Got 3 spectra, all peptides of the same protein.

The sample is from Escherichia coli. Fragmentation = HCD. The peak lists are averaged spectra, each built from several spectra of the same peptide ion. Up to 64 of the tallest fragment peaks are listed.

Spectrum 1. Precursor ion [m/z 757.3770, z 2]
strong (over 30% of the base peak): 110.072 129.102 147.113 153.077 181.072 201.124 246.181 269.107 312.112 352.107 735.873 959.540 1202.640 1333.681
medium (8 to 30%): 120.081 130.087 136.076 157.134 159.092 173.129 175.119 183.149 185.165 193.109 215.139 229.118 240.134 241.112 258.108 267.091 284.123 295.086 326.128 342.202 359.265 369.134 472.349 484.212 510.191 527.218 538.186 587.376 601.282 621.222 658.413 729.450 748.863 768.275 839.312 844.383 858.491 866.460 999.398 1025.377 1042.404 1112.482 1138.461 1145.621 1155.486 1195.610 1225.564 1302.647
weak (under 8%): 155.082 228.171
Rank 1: [Carbamyl]-HMGWTEAADLIVK [99%]
Annotated peaks:
ion	m/z
imm H	110.072
y1-H2O	129.102
y1-NH3	130.087
y1	147.113
a1	153.077
imm W	159.092
b1	181.072
internal DL-CO	201.124
y2-H2O	228.171
internal DL	229.118
y2	246.181
internal AAD	258.108
b2	312.112
internal DLI	342.202
y3	359.265
b3	369.134
y4	472.349
y5	587.376
y6	658.413
y7	729.450
prec-NH3++	748.863
y8	858.491
y9	959.540
b9	1042.404
y10	1145.621
b10	1155.486
y11	1202.640
y12	1333.681

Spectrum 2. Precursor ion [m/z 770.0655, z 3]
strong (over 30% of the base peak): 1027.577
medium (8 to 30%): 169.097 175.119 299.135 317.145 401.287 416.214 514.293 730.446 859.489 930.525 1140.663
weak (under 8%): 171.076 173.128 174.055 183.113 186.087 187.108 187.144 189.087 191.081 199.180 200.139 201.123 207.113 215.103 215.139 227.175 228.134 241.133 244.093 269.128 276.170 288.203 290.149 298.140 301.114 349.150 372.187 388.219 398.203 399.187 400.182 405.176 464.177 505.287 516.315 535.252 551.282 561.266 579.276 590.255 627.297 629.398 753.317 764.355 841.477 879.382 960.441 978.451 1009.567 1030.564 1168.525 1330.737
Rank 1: STQVYGQDVW[Trp->Kynurenin]LPAETLDLIR [99%]
Annotated peaks:
ion	m/z
internal PA	169.097
b2-H2O	171.076
y1	175.119
internal GQ	186.087
internal DV-CO	187.108
internal TL-CO	187.144
b2	189.087
internal LI-CO	199.180
internal QV-CO	200.139
internal DV	215.103
internal TL	215.139
internal LI	227.175
internal QV	228.134
internal QD	244.093
y2	288.203
internal VW[Trp->Kynurenin]	290.149
internal PAE	298.140
b3-H2O	299.135
internal GQD	301.114
b3	317.145
internal YGQ	349.150
a4	388.219
b4-H2O	398.203
b4-NH3	399.187
internal GQDV	400.182
y3	401.287
internal DVW[Trp->Kynurenin]	405.176
b4	416.214
internal YGQD	464.177
y9-H2O++	505.287
y9++	514.293
y4	516.315
a5	551.282
b5-H2O	561.266
b5	579.276
internal PAETLD	627.297
y5	629.398
y6	730.446
b7	764.355
y7-H2O	841.477
y7	859.489
b8	879.382
y8	930.525
b9-H2O	960.441
b9	978.451
y9-H2O	1009.567
y9	1027.577
y10	1140.663
b10	1168.525
y11	1330.737

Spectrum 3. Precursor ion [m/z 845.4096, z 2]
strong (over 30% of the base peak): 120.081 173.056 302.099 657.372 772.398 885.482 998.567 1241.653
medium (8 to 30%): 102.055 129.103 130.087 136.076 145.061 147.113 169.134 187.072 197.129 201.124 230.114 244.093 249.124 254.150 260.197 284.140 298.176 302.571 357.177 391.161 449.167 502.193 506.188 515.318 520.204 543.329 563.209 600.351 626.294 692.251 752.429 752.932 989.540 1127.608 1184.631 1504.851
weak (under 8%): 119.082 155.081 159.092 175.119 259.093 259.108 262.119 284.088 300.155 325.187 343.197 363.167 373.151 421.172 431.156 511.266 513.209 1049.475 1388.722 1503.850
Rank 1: [Carbamyl]-EEFGGELIDGGPWLK [99%]
Annotated peaks:
ion	m/z
imm E	102.055
imm F	120.081
y1-H2O	129.103
y1-NH3	130.087
a1	145.061
y1	147.113
internal GP	155.081
imm W	159.092
b1	173.056
internal GE	187.072
internal GGE	244.093
y2	260.197
internal FGG	262.119
b2-H2O	284.088
internal PW	284.140
internal GEL	300.155
b2	302.099
internal GGEL	357.177
internal EFGG	391.161
a3	421.172
b3-H2O	431.156
b3	449.167
b4	506.188
y4	543.329
b5	563.209
y5	600.351
y6	657.372
b6	692.251
y7	772.398
y8	885.482
y9	998.567
y10	1127.608
y11	1184.631
y12	1241.653
y13	1388.722

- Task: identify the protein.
  Isocitrate dehydrogenase [NADP] (icd, P08200).

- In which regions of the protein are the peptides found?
  STQVYGQDVWLPAETLDLIR (74-93), EEFGGELIDGGPWLK (251-265), HMGWTEAADLIVK (366-378).

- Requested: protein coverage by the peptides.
  48 of its 416 residues (12%).